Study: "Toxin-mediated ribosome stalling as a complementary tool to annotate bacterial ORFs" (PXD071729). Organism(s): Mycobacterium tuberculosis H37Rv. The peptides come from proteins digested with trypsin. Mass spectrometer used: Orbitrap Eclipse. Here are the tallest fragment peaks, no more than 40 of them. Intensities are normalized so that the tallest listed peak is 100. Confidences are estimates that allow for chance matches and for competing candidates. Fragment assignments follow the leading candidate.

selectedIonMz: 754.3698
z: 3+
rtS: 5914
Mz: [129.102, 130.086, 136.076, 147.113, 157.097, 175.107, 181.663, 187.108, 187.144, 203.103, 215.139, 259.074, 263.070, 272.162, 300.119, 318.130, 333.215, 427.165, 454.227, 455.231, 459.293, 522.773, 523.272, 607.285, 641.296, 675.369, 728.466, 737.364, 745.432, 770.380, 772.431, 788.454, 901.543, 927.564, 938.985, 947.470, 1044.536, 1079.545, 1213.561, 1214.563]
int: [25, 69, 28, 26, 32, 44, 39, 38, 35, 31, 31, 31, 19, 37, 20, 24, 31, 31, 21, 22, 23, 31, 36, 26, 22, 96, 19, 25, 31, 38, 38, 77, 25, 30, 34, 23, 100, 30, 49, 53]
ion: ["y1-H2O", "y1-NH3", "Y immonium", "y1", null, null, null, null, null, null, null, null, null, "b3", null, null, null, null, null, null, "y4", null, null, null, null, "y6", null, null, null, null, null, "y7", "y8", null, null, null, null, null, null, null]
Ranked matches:
- LGTAYDFSVDM[Oxidation]GSLISEAQLK (prob. 0.90)
PTMs: oxidation on M11 | Mass error: -2.5 ppm | Explained intensity: 28% | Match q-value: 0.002 | Stretches of unproven order: L1-T3, A4-S13, S16-E17, A18-L20